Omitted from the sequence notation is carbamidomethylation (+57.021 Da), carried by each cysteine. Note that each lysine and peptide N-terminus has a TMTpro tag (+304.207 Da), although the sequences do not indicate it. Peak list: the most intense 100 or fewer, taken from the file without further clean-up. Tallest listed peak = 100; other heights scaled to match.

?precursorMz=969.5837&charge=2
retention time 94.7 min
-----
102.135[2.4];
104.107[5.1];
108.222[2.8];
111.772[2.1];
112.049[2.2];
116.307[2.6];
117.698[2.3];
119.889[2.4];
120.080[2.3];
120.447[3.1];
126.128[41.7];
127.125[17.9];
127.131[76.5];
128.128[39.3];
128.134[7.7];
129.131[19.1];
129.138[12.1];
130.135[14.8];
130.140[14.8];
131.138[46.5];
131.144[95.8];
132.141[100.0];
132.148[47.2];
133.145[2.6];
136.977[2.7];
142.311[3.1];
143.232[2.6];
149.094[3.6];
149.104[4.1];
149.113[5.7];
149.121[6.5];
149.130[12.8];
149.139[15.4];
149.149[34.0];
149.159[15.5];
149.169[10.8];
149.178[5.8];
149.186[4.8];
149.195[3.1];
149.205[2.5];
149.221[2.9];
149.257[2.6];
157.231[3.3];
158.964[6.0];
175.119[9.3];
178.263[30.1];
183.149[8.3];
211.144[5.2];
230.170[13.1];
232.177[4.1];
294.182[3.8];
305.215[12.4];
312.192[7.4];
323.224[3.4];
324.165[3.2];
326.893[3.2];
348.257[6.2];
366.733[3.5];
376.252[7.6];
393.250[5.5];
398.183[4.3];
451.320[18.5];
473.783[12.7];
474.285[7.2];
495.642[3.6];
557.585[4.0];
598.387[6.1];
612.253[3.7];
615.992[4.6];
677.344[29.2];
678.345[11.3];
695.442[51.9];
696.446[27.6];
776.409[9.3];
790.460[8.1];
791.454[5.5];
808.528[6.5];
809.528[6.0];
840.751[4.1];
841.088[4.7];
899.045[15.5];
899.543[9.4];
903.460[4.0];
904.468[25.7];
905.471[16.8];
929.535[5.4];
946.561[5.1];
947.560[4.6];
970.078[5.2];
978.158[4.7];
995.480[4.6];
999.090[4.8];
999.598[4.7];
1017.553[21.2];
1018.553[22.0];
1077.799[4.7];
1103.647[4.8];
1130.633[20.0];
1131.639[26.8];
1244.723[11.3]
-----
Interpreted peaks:
- 132.141: tag reporter
- 131.144: tag reporter
- 127.131: tag reporter
- 695.442: y3
- 132.148: tag reporter
- 131.138: tag reporter
- 126.128: tag reporter
- 128.128: tag reporter
- 677.344: b4
- 696.446: y3 isotope
- 1131.639: b8 isotope
- 904.468: b6
- 1018.553: b7 isotope
- 1017.553: b7
- 1130.633: b8
- 129.131: tag reporter
- 451.320: y1
- 127.125: tag reporter
- 905.471: b6 isotope
- 130.140: tag reporter
- 130.135: tag reporter
- 305.215: cleaved tag
- 129.138: tag reporter
- 678.345: b4 isotope
- 776.409: b5
- 128.134: tag reporter
- 376.252: b1
- 808.528: y4
- 348.257: a1
- 598.387: y2
- 809.528: y4 isotope
- 133.145: tag reporter
- 120.080: imm(F)
Proposed sequence: AGEDVQLLIPFK [99%]
Modifications: only the fixed ones | Chemical formula: C78[13C]14H150N16[15N]4O24 | Calculated mass: 1937.1483 Da | Precursor mass error: +2.3 ppm | Protein: Titin (Ttn, A2ASS6) | Location: 29074-29085 | Stretches of unproven order: G2-D4

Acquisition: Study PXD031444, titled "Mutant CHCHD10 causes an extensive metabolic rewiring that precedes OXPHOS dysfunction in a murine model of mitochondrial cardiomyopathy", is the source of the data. Species sampled: Mus musculus. Sample conditions: material: heart. Protease: trypsin. Run on Orbitrap Fusion Lumos, fragmented with HCD.